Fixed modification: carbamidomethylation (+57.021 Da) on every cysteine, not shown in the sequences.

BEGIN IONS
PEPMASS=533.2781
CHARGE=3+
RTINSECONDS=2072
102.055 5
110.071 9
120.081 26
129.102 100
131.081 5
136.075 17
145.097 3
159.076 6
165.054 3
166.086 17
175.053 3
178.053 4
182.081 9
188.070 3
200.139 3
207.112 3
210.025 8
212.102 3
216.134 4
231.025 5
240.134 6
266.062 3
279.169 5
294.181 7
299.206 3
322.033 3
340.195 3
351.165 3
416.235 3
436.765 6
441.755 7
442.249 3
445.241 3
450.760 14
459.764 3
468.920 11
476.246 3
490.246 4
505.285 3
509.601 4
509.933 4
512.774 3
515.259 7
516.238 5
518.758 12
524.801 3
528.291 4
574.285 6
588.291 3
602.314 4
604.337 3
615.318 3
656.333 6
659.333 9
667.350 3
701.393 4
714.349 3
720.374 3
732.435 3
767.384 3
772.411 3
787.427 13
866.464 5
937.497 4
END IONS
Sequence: ASKATDYEKKPNVF
Probability correct: 99%
Modified residues: none; Chemical formula: C72H112N18O23; Error: -1.4 ppm; Bond coverage: 9 of 13; Taxon: Homo sapiens
Peak annotations: 166.086 [y1], 476.246 [y4], 604.337 [y5], 732.435 [y6], 512.774 [y8^2], 656.333 [y11^2], 720.374 [y12^2], 509.601 [y13^3], 159.076 [b2], 574.285 [b6], 667.350 [b12^2], 340.195 [b4-H2O], 131.081 [a2], 102.055 [imm(E)], 120.081 [imm(F)], 136.075 [imm(Y)], 509.933 [y13^3 13C]

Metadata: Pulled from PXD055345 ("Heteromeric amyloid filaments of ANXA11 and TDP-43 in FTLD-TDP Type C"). Sampled organism(s): Homo sapiens. Recorded for this sample: material: prefrontal cortex, sarkosyl-insoluble filament extract; clinical group: FTLD-TDP type C; extract: sarkosyl-insoluble, chymotrypsin digest; fraction: 2. Digestion was done with chymotrypsin. Fragmentation was carried out by HCD, with Q Exactive Plus as the instrument.